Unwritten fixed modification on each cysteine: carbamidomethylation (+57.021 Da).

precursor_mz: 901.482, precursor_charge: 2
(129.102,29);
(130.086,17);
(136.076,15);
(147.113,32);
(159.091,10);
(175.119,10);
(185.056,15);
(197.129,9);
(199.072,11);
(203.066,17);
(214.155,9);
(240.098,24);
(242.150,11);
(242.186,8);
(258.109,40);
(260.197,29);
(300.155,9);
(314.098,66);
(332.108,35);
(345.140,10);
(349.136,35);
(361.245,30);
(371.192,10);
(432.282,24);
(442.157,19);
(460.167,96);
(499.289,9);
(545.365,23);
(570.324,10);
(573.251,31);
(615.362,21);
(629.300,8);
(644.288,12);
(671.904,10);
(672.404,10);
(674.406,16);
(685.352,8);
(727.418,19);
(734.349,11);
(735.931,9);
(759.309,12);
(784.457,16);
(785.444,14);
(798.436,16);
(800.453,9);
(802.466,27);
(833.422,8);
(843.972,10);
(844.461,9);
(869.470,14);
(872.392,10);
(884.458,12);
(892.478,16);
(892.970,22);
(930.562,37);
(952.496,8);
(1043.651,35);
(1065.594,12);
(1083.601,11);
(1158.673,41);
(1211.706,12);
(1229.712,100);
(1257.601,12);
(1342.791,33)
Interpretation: DSEQIADLKQELATLK
Posterior probability: 99%
Close rivals: n/a
Mods: none
Elemental formula: C77H132N20O29
Explained intensity: 84%
Backbone bonds with an ion: 15 of 15
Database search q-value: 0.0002
Observed mass: 1800.949 Da
Order not shown by the fragments: none
Explained peaks:
- y(1)-H2O, 129.102
- y(1)-NH3, 130.086
- y(1), 147.113
- b(2)-H2O, 185.056
- b(2), 203.066
- int QI-CO, 214.155
- int EQ-H2O, 240.098
- int QI, 242.150
- y(2)-H2O, 242.186
- int EQ, 258.109
- y(2), 260.197
- int IAD, 300.155
- b(3)-H2O, 314.098
- b(3), 332.108
- int SEQ, 345.140
- y(3), 361.245
- int EQI, 371.192
- y(4), 432.282
- b(4)-H2O, 442.157
- b(4), 460.167
- int LKQE, 499.289
- y(5), 545.365
- b(5), 573.251
- y(11)^2, 615.362
- b(11)^2, 629.300
- b(6), 644.288
- y(12)^2, 671.904
- y(12)^2 isotope, 672.404
- y(6), 674.406
- y(13)-NH3^2, 727.418
- y(13)^2, 735.931
- b(7), 759.309
- y(7)-H2O, 784.457
- y(7)-NH3, 785.444
- y(14)^2, 800.453
- y(7), 802.466
- y(15)^2, 843.972
- b(8), 872.392
- p-H2O^2, 892.478
- p-NH3^2, 892.970
- y(8), 930.562
- y(9), 1043.651
- y(10), 1158.673
- y(11)-H2O, 1211.706
- y(11), 1229.712
- b(11), 1257.601
- y(12), 1342.791

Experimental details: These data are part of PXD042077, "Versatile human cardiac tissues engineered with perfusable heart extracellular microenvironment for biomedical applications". The biological material was derived from Sus scrofa domesticus. Experimental condition: material: decellularized heart extracellular matrix hydrogel. The protease used was trypsin. The measurements used Q Exactive HF as the mass spectrometer and HCD for fragmentation.